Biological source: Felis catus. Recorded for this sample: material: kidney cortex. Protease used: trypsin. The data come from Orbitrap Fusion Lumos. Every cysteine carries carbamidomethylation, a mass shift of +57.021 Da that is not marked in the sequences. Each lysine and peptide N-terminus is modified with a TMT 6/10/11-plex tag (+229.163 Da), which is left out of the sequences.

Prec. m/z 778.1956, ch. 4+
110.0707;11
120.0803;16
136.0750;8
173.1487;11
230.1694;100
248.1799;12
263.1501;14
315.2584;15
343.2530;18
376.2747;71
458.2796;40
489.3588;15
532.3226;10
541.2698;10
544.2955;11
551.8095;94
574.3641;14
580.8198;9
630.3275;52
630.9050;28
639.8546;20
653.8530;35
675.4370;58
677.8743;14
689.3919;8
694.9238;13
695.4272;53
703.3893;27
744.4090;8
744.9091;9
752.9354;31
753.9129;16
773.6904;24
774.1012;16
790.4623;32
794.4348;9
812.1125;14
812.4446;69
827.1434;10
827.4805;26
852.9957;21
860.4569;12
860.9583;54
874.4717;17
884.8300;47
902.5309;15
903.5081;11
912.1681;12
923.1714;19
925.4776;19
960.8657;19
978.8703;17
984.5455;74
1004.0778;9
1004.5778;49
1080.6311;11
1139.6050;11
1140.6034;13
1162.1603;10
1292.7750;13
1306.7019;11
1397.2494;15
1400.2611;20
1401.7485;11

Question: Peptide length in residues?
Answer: 19 amino acid residues.

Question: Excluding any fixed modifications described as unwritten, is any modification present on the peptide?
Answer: Negative.

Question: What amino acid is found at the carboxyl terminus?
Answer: K, that is, lysine.

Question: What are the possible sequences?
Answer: IDGDKDGFVTVDELKDWIK [0.99]

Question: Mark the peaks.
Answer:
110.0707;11 [?]
120.0803;16 [immonium F]
136.0750;8 [?]
173.1487;11 [?]
230.1694;100 [intact tag]
248.1799;12 [?]
263.1501;14 [?]
315.2584;15 [a1]
343.2530;18 [b1]
376.2747;71 [y1]
458.2796;40 [b2]
489.3588;15 [y2]
532.3226;10 [?]
541.2698;10 [?]
544.2955;11 [?]
551.8095;94 [b6²⁺]
574.3641;14 [y5²⁺]
580.8198;9 [?]
630.3275;52 [b4]
630.9050;28 [y6²⁺]
639.8546;20 [?]
653.8530;35 [b8²⁺]
675.4370;58 [y3]
677.8743;14 [?]
689.3919;8 [?]
694.9238;13 [?]
695.4272;53 [y7²⁺]
703.3893;27 [b9²⁺]
744.4090;8 [?]
744.9091;9 [b10-H2O²⁺]
752.9354;31 [y8²⁺]
753.9129;16 [b10²⁺]
773.6904;24 [prec-H2O⁴⁺]
774.1012;16 [b15³⁺]
790.4623;32 [y4]
794.4348;9 [b11-H2O²⁺]
812.1125;14 [?]
812.4446;69 [b16³⁺]
827.1434;10 [?]
827.4805;26 [y15³⁺]
852.9957;21 [y10²⁺]
860.4569;12 [?]
860.9583;54 [b12²⁺]
874.4717;17 [b17³⁺]
884.8300;47 [y17³⁺]
902.5309;15 [y11²⁺]
903.5081;11 [?]
912.1681;12 [b18³⁺]
923.1714;19 [y18³⁺]
925.4776;19 [b13²⁺]
960.8657;19 [?]
978.8703;17 [?]
984.5455;74 [?]
1004.0778;9 [?]
1004.5778;49 [y13²⁺]
1080.6311;11 [?]
1139.6050;11 [?]
1140.6034;13 [?]
1162.1603;10 [?]
1292.7750;13 [?]
1306.7019;11 [b8]
1397.2494;15 [?]
1400.2611;20 [?]
1401.7485;11 [?]

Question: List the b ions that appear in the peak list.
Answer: b1, b2, b4, b6, b8, b9, b10, b12, b13, b15, b16, b17 and b18.

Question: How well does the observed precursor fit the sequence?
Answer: The expected m/z is 778.1952, making the error +0.5 ppm.

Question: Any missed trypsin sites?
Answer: 2 altogether: after K5 and K15.

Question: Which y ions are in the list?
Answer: y1, y2, y3, y4, y5, y6, y7, y8, y10, y11, y13, y15, y17 and y18.